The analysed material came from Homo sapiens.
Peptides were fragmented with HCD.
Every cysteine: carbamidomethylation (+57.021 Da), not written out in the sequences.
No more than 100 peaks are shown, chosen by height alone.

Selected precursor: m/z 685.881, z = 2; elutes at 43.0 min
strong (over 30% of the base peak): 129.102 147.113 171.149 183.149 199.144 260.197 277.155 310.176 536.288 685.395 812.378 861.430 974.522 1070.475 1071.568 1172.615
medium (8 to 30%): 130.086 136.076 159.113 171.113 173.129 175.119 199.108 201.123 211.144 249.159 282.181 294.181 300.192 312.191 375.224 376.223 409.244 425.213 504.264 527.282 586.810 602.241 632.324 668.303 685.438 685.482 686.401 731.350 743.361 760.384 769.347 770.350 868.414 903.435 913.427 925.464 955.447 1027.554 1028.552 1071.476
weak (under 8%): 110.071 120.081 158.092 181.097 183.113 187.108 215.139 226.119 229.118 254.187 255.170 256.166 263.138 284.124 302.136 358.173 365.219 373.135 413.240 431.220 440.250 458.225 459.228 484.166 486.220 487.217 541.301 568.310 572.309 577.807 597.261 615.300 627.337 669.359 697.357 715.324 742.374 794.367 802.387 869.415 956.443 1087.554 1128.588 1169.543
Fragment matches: y1 +K at 147.113 | y2 +I at 260.197 | y3 +D at 375.224 | y4 +E at 504.264 | y5 +Q at 632.324 | y6 +Q at 760.384 | y7 +T at 861.430 | y7++ at 431.220 | y8 +L at 974.522 | y9 +P at 1071.568 | y9++ at 536.288 | y10 +T at 1172.615 | y10++ at 586.810 | b2 +VV at 199.144 | b3 +T at 300.192 | y1-H2O at 129.102 | y1-NH3 at 130.086 | y5-NH3 at 615.300 | y6-H2O at 742.374 | y6-NH3 at 743.361 | y9-H2O++ at 527.282 | y10-H2O++ at 577.807 | y11-H2O++ at 627.337 | b3-H2O at 282.181 | a2 at 171.149 | internal-TP-CO at 171.113 | internal-VT-CO at 173.129 | internal-TP-H2O at 181.097 | internal-VT-H2O at 183.113 | internal-PL-CO at 183.149 | internal-TP at 199.108 | internal-VT at 201.123 | internal-PL at 211.144 | internal-LT at 215.139 | internal-DI at 229.118 | internal-TPL-H2O at 294.181 | internal-TPL at 312.191 | internal-TQQ at 358.173 | internal-QED at 373.135 | internal-TPLT at 413.240 | internal-PLTQ at 440.250 | internal-QEDI at 486.220 | internal-TQQE at 487.217 | internal-PLTQQ at 568.310
Peptide call: VVTPLTQQEDIK
Probability correct: 0.99
PTMs: none; Chemical formula: C60H103N15O21; Calculated monoisotopic mass: 1369.7453 Da; Intensity explained: 59%; Source protein: Exocyst complex component 4 (EXOC4, Q96A65); Organism: Homo sapiens; Residues whose order the peaks leave open: none